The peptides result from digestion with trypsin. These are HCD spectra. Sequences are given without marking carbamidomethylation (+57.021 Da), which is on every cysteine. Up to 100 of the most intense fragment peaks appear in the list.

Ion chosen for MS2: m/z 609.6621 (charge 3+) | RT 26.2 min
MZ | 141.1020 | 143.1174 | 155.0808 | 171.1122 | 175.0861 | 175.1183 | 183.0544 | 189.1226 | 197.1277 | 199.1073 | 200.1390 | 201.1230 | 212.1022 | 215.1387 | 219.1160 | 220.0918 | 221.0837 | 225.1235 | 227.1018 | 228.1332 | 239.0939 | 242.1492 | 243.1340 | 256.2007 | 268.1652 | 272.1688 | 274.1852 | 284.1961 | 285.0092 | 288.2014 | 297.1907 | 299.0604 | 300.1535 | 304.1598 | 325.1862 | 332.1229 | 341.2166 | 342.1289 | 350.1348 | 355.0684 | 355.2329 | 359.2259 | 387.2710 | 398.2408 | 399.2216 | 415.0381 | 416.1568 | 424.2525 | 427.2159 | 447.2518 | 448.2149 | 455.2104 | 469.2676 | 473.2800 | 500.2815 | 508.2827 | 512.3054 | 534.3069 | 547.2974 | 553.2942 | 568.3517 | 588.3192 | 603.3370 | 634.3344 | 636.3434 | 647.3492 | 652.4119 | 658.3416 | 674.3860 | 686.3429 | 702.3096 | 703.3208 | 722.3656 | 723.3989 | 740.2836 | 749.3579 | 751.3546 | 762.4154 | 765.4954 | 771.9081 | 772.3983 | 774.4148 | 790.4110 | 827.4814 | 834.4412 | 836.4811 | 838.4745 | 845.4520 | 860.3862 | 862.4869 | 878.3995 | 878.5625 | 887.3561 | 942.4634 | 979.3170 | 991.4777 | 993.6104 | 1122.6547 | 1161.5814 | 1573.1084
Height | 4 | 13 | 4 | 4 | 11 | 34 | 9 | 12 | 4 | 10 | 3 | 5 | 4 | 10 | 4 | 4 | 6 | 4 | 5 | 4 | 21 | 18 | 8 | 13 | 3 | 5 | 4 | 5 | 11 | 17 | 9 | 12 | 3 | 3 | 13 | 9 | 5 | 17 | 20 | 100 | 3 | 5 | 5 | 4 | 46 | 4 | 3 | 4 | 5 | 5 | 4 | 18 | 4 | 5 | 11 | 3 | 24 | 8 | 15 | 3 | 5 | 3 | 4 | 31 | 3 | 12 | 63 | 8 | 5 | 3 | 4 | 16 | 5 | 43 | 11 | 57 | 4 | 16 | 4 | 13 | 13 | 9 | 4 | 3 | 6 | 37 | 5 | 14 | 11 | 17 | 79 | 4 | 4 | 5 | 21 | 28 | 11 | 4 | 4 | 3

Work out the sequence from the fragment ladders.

Since the precursor at m/z 609.6621 has charge 3+, its neutral mass is 1825.964 Da.

The y series goes from the C-terminus, and its starting value is water plus a proton (19.018):
y1 175.1183: +156.1005 = R
y2 288.2014: +113.0831 = L/I
y3 387.2710: +99.0696 = V
y4 547.2974: +160.0264 = C(+57.02)
y5 634.3344: +87.0370 = S
y6 749.3579: +115.0235 = D
y7 878.3995: +129.0416 = E
y8 991.4777: +113.0782 = L/I
y10 1161.5814: +170.1037 = tentatively A + V, or G + L/I, order unknown
Gap between the last y ion and the whole peptide (MH+): 665.39 = a gap of unknown composition

In the b series, reading runs from the N-terminus and begins at a proton (1.007):
b 399.2216: +398.2143 = a gap of unknown composition
b 512.3054: +113.0838 = L/I
b 723.3989: +211.0935 = tentatively N + P, order unknown
b 836.4811: +113.0822 = L/I

The complement of y 1161.5814 lies 154.09 from b 512.3054: tentatively G + P, order unknown
The complement of y 1161.5814 lies 57.00 from b 723.3989: G

What the steps support is <gap 398.2143>L<gap 154.09>GLLEDSCVLR; they leave the rest open. Each L may be isoleucine.

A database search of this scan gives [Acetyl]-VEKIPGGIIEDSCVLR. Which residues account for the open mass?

398.2143 Da is [Acetyl]-VEK, whose residues add up to 398.217.
154.09 Da is PG, whose residues add up to 154.074.
Calculated mass 1825.961 Da; observed 1825.964 Da.

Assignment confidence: high
Peak assignments: 175.1183 = y1, 288.2014 = y2, 387.2710 = y3, 547.2974 = y4, 634.3344 = y5, 749.3579 = y6, 878.3995 = y7, 991.4777 = y8, 1161.5814 = y10, 658.3416 = y12^2+, 399.2216 = b3, 512.3054 = b4, 723.3989 = b7, 836.4811 = b8, 860.3862 = y7-H2O, 834.4412 = y15-H2O^2+, 588.3192 = b11-H2O^2+, 243.1340 = a2, 212.1022 = PGG internal, 228.1332 = GGI internal, 268.1652 = IPG internal, 284.1961 = GII internal, 325.1862 = IPGG internal, 341.2166 = GGII internal